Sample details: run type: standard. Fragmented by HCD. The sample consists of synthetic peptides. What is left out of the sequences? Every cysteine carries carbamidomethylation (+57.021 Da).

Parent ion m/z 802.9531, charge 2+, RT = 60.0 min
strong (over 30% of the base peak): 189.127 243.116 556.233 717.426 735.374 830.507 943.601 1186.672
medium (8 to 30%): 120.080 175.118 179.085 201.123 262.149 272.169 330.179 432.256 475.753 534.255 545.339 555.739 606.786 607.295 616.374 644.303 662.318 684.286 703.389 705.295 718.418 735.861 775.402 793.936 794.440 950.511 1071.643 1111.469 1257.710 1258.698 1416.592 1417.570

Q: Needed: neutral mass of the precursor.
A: From (m/z − 1.00728) × 2 we get 1603.892 Da.

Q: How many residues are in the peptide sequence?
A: Peptide length = 15 residues.

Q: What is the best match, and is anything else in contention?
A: ISFADQILTALAVSR - 99%

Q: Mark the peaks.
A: 175.118 [y(1)], 262.149 [y(2)], 432.256 [y(4)], 545.339 [y(5)], 616.374 [y(6)], 717.426 [y(7)], 830.507 [y(8)], 943.601 [y(9)], 1071.643 [y(10)], 1186.672 [y(11)], 1257.710 [y(12)], 201.123 [b(2)], 534.255 [b(5)], 662.318 [b(6)], 775.402 [b(7)], 330.179 [b(3)-H2O], 644.303 [b(6)-H2O], 793.936 [prec-H2O 2+], 794.440 [prec-NH3 2+], 120.080 [imm. F]

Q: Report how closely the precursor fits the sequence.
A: Calc. m/z 802.9540, error -1.1 ppm.

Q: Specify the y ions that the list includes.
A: y1, y2, y4, y5, y6, y7, y8, y9, y10, y11 and y12.